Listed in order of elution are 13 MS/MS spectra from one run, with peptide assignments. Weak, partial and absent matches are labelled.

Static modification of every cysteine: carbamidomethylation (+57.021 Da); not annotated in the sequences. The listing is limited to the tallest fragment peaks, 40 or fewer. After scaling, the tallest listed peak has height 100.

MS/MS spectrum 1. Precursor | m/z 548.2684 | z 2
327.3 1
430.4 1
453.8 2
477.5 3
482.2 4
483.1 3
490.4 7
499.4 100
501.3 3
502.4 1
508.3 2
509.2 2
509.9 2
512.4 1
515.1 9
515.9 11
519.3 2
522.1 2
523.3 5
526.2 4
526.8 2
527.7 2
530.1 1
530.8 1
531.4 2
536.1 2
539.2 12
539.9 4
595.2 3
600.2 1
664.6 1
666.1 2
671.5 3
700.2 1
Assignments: 327.3: b3-H3PO4 | 499.4: prec-H3PO4²⁺ | 501.3: y5 | 502.4: y5 iso1 | 539.2: prec-H2O²⁺ | 595.2: b5 | 671.5: y7
Interpretation: TRS[+79.9663]AVATGPR
ID confidence: medium, 65%
Not ruled out: T[+79.9663]RSAVATGPR - very low, 25%
Same sequence; the site is what is uncertain.

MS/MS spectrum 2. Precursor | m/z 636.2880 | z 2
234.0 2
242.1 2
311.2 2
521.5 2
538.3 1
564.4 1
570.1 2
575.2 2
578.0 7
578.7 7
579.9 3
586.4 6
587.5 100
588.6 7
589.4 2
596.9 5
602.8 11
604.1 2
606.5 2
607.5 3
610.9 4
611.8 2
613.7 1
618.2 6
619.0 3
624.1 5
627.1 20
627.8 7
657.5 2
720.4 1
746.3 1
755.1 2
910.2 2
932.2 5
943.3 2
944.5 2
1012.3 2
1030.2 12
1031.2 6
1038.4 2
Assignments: 234.0: y2 | 242.1: b2 | 570.1: y5-H2O | 586.4: b6-H3PO4 | 587.5: prec-H3PO4²⁺ | 627.1: prec-H2O²⁺ | 755.1: y6 | 932.2: y9-H3PO4 | 1030.2: y9 | 1031.2: y9 iso1 | 1038.4: b9
Interpretation: LKSGMS[+79.9663]PEQSK
ID confidence: high, 98%
PTMs: phosphorylation on S6

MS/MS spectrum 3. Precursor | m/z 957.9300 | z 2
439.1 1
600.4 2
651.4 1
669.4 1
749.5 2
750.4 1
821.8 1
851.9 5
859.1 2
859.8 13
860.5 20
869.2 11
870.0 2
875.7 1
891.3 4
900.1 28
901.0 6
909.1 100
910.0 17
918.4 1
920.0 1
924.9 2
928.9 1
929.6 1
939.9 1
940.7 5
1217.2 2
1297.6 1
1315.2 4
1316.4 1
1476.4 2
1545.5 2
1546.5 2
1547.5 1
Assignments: 439.1: y3 | 600.4: b6 | 651.4: y6-H3PO4 | 909.1: prec-H3PO4²⁺ | 1545.5: b15-H3PO4 | 1546.5: b15-H3PO4 iso1
Interpretation: SVGKVEPSSQS[+79.9663]PGRS[+79.9663]PR
ID confidence: low, 45%
Not ruled out: SVGKVEPS[+79.9663]SQSPGRS[+79.9663]PR - very low, 20%; SVGKVEPSS[+79.9663]QSPGRS[+79.9663]PR - very low, 15%
Same sequence; the site is what is uncertain.

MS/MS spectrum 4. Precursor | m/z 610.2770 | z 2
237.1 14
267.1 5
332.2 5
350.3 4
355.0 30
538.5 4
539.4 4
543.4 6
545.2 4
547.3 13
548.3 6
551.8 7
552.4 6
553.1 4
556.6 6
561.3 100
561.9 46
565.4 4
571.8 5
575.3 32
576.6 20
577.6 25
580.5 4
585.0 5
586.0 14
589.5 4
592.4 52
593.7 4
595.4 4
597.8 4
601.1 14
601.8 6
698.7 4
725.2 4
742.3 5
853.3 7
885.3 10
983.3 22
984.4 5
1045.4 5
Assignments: 237.1: b2 | 332.2: b3-H2O | 350.3: b3 | 547.3: b5-H3PO4 | 548.3: b5-H3PO4 iso1 | 561.3: prec-H3PO4²⁺ | 575.3: y5 | 601.1: prec-H2O²⁺ | 853.3: y7-NH3 | 885.3: y8-H3PO4 | 983.3: y8 | 1045.4: b9
Interpretation: HVIQS[+79.9663]PSTDR
ID confidence: fairly high, 90%
Not ruled out: HVIQSPS[+79.9663]TDR - very low, 5%
Same sequence; the site is what is uncertain.
PTMs: phosphorylation on S5

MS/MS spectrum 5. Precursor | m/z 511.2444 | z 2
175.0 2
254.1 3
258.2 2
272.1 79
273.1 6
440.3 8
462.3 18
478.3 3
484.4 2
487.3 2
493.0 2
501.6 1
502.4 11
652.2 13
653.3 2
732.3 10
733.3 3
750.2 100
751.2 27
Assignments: 175.0: y1 | 254.1: y2-H2O | 258.2: b2 | 272.1: y2 | 440.3: b4-H3PO4 | 462.3: prec-H3PO4²⁺ | 502.4: prec-H2O²⁺ | 652.2: b6-H3PO4 | 653.3: b6-H3PO4 iso1 | 732.3: b6-H2O | 750.2: b6 | 751.2: b6 iso1
Interpretation: RTLS[+79.9663]PDPR
ID confidence: high, 98%
PTMs: phosphorylation on S4

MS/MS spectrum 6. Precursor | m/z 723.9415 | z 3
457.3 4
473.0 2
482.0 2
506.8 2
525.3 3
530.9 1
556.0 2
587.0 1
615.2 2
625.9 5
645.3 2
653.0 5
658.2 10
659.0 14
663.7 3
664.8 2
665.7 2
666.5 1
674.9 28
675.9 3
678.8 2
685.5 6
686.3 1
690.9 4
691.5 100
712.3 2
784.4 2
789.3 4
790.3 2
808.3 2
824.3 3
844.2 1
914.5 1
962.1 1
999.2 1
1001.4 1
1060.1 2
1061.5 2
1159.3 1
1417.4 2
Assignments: 663.7: y11²⁺ | 691.5: prec-H3PO4³⁺ | 784.4: y7-H3PO4
Interpretation: SRS[+79.9663]TCGDSEVEEES[+79.9663]PGKR
ID confidence: low, 40%
Not ruled out: S[+79.9663]RSTCGDSEVEEES[+79.9663]PGKR - very low, 30%; SRST[+79.9663]CGDSEVEEES[+79.9663]PGKR - very low, 20%
Same sequence; the site is what is uncertain.

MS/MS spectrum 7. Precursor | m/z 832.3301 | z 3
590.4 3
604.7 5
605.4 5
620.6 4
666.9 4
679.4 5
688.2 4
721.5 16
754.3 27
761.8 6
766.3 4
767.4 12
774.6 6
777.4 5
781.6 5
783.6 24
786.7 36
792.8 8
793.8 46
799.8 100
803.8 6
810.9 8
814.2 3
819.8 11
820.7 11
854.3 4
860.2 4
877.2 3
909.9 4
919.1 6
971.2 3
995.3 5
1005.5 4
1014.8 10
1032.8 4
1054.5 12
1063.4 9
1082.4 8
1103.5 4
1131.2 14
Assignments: 604.7: y10²⁺ | 754.3: y20-H3PO4³⁺ or y19³⁺ | 786.7: y20³⁺ | 799.8: prec-H3PO4³⁺ | 854.3: y7 | 909.9: y15²⁺ | 1005.5: b9 | 1063.4: b19-H3PO4²⁺ | 1082.4: y18²⁺ | 1131.2: y19²⁺
Interpretation: HPPDDDLSQDS[+79.9663]PEQEASKS[+79.9663]PR
ID confidence: medium, 80%
Not ruled out: HPPDDDLSQDS[+79.9663]PEQEAS[+79.9663]KSPR - very low, 15%
Same sequence; the site is what is uncertain.

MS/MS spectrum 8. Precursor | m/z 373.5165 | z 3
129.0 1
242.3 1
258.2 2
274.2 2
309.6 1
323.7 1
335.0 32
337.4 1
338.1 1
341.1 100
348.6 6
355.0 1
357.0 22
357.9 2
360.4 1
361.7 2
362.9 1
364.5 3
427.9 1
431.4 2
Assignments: 341.1: prec-H3PO4³⁺ | 357.0: y3-H2O | 357.9: y3-H2O iso1 | 431.4: y7²⁺
Interpretation: TRTFS[+79.9663]ATVR
ID confidence: low, 55%
Not ruled out: TRT[+79.9663]FSATVR - very low, 30%; TRTFSAT[+79.9663]VR - very low, 5%; T[+79.9663]RTFSATVR - very low, 5%
Same sequence; the site is what is uncertain.

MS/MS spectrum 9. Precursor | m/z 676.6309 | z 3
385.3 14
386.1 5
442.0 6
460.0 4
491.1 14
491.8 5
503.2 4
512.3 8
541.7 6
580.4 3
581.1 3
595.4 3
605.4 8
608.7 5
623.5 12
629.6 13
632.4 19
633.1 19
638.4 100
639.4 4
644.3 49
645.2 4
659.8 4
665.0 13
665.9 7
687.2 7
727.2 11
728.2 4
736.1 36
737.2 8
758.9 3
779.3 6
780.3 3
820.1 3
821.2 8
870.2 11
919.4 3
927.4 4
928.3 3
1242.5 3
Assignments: 385.3: y3-H2O or y6²⁺ | 460.0: b4-H3PO4 | 491.1: y12³⁺ | 581.1: b10-H3PO4²⁺ | 595.4: y9²⁺ | 623.5: y15³⁺ | 638.4: y11-H3PO4²⁺ or y10²⁺ | 644.3: prec-H3PO4³⁺ | 736.1: y12²⁺ | 870.2: y14²⁺ or b14²⁺ | 927.4: b15²⁺
Interpretation: CETS[+79.9663]PPSS[+79.9663]PRPLRLDR
ID confidence: low, 60%
Not ruled out: CET[+79.9663]SPPSS[+79.9663]PRPLRLDR - very low, 35%
Same sequence; the site is what is uncertain.

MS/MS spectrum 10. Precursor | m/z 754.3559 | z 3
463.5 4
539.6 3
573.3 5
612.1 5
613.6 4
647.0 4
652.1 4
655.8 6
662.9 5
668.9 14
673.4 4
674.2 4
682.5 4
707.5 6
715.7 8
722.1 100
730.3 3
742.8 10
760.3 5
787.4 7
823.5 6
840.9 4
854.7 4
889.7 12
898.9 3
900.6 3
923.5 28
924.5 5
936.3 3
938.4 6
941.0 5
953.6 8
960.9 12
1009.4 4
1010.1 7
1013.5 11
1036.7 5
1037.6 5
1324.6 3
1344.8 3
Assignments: 613.6: b10²⁺ | 668.9: y16³⁺ | 682.5: y11²⁺ | 722.1: prec-H3PO4³⁺ | 742.8: b12-H2O²⁺ or b12-NH3²⁺ | 760.3: y6 | 889.7: y15-H3PO4²⁺ | 923.5: y7 | 924.5: y7 iso1 | 941.0: b15²⁺ | 953.6: y16-H3PO4²⁺ | 960.9: b16-H3PO4²⁺ | 1036.7: y8
Interpretation: AWKS[+79.9663]TEDLTLLYSYEHPK
ID confidence: medium, 80%
Not ruled out: AWKST[+79.9663]EDLTLLYSYEHPK - very low, 10%
Same sequence; the site is what is uncertain.

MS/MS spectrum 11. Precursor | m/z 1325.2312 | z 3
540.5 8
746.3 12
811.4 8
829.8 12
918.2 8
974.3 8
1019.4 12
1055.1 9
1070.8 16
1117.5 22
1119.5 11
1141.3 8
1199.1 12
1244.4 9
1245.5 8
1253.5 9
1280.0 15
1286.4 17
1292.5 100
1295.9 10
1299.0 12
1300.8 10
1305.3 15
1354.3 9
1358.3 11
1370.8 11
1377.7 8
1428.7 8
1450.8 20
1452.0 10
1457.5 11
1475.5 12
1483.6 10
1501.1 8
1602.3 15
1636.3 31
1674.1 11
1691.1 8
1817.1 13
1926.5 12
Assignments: 540.5: y5 | 811.4: y14²⁺ or b14²⁺ | 1055.1: b18²⁺ or y18²⁺ | 1070.8: y19-H3PO4²⁺ or b19-H3PO4²⁺ | 1117.5: y10 | 1292.5: prec-H3PO4³⁺ | 1299.0: b22²⁺ | 1377.7: y12 | 1428.7: b25-H3PO4²⁺ | 1501.1: y26²⁺ | 1602.3: y28²⁺
Interpretation: FT[+79.9663]VDLDSDEDFSGLDEKDEDEDFLPLDAT[+79.9663]PPKAK
ID confidence: medium, 70%
Not ruled out: FTVDLDS[+79.9663]DEDFSGLDEKDEDEDFLPLDAT[+79.9663]PPKAK - very low, 15%
Same sequence; the site is what is uncertain.

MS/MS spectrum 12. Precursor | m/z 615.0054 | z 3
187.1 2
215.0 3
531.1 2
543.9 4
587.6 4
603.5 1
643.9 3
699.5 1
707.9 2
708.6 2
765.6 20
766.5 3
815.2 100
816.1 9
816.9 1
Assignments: 187.1: a2 | 215.0: b2 | 531.1: y9²⁺ | 543.9: y14³⁺ | 587.6: y10²⁺ | 643.9: y11²⁺ | 765.6: y13²⁺ | 815.2: y14²⁺
Interpretation: TLVDQILSQTANDLRR
ID confidence: fairly high, 90%
PTMs: none

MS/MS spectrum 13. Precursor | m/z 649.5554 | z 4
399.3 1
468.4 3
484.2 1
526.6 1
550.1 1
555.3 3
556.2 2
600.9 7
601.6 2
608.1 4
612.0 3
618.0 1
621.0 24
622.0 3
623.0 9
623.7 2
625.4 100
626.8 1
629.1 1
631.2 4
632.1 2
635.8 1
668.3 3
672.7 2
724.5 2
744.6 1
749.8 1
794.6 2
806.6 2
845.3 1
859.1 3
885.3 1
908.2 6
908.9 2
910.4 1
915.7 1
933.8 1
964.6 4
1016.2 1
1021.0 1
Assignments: 468.4: y4 | 555.3: y5 | 623.0: y17³⁺ | 625.4: prec-H3PO4⁴⁺ | 631.2: b5-H3PO4 | 632.1: b5-H3PO4 iso1 | 668.3: y6 | 859.1: b15-H3PO4²⁺ | 908.2: b15²⁺ | 964.6: b16²⁺
Interpretation: S[+79.9663]TRHS[+79.9663]PSALQDVFVELLSPHSK
ID confidence: low, 50%
Not ruled out: ST[+79.9663]RHS[+79.9663]PSALQDVFVELLSPHSK - very low, 25%; STRHS[+79.9663]PS[+79.9663]ALQDVFVELLSPHSK - very low, 15%; S[+79.9663]T[+79.9663]RHSPSALQDVFVELLSPHSK - very low, 5%
Same sequence; the site is what is uncertain.

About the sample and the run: The sample analysed here came from Mus musculus. Experimental condition: run type: fraction series; material: testis; extract: phosphopeptides, SCX-IMAC enrichment; fraction: 11. The digesting enzyme was trypsin. Acquisition details: instrument LTQ Orbitrap, fragmentation CID. Fragment tolerance: 0.5 m/z.